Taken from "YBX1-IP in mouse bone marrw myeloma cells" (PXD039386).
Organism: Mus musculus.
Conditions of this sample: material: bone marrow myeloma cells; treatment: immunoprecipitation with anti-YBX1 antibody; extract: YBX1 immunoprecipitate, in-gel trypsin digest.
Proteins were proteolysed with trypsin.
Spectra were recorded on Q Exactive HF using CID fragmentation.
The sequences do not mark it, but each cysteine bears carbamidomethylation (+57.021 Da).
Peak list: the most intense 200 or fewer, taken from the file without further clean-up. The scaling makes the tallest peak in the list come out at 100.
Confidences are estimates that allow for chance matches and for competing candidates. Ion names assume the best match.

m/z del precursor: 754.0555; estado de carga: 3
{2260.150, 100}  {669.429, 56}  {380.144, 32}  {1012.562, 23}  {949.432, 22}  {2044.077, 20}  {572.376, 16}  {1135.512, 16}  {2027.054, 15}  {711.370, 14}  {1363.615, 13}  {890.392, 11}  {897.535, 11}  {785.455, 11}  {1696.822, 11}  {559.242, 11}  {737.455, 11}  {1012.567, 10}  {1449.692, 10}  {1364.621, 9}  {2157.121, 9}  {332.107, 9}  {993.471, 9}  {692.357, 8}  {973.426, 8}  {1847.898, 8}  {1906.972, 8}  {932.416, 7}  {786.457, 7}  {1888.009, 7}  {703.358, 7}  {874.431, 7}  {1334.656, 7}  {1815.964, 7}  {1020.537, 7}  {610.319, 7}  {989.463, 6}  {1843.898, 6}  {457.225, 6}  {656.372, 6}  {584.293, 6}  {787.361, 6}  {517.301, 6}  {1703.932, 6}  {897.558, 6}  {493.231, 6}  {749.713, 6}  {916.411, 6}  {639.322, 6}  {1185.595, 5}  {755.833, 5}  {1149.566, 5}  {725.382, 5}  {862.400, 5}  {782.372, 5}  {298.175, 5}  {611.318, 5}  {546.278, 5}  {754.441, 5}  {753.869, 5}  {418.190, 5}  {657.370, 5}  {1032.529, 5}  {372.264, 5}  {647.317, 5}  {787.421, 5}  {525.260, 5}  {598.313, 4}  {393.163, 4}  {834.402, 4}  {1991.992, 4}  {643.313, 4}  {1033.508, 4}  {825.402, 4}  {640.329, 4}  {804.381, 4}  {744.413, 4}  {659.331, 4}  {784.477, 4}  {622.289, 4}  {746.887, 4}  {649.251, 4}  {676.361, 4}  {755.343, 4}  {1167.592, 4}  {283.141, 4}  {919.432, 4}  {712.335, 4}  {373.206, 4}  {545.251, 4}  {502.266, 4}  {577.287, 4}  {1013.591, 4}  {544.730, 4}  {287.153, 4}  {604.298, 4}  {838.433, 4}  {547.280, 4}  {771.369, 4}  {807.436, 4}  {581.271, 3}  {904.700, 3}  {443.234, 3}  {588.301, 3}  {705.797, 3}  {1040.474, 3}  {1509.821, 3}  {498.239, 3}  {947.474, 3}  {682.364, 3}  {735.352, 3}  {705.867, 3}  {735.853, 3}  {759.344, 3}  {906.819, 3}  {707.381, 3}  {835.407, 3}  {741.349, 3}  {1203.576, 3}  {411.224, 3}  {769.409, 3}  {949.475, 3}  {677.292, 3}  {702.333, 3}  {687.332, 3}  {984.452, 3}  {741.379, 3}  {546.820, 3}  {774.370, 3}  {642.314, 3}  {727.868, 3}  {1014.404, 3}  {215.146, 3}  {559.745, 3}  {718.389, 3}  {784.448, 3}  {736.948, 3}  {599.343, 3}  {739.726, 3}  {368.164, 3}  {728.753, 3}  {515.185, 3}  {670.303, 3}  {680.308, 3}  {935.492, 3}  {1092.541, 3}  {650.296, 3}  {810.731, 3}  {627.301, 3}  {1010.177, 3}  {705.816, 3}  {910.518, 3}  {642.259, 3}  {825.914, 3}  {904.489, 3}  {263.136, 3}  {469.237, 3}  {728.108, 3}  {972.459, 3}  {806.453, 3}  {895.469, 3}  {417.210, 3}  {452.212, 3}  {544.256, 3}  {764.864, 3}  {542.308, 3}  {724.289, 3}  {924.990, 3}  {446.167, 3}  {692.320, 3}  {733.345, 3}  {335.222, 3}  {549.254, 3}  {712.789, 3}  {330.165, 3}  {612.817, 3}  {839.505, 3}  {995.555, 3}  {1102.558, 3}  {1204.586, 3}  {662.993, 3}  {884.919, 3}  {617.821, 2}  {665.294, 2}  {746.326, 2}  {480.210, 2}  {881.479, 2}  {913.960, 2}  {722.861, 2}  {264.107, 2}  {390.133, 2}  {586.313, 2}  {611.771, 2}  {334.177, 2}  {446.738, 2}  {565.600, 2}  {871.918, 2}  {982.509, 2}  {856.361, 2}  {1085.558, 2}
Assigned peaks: 298.175: int(PLS), 332.107: b3+, 335.222: y6++, 372.264: y3+, 559.242: b5+, 572.376: y5+, 656.372: y11++, 669.429: y6+, 670.303: b6-NH3+, 687.332: b6+, 784.448: y7+, 787.361: b13-H2O++, 787.421: y13++, 834.402: b7+, 835.407: b7+ iso1, 897.535: y8+, 932.416: b8-NH3+, 949.432: b8+, 995.555: y9-NH3+, 1012.567: y9+, 1135.512: b9+, 1363.615: b11+, 1364.621: b11+ iso1, 1815.964: y15+, 2027.054: y17-NH3+, 2044.077: y17+, 2260.150: parent+
Peptide call: SEDINKFDWLDLDPLSKPK
Match probability: 0.99
Runners-up: none
Monoisotopic mass: 2259.1423 Da; Error: +1.0 ppm; Share of listed intensity explained: 33%; Backbone bonds with an ion: 14 of 18; Protein: Phosphatidylinositol 4-phosphate 3-kinase C2 domain-containing subunit alpha (Pik3c2a, Q61194); Neutral mass: 2259.145 Da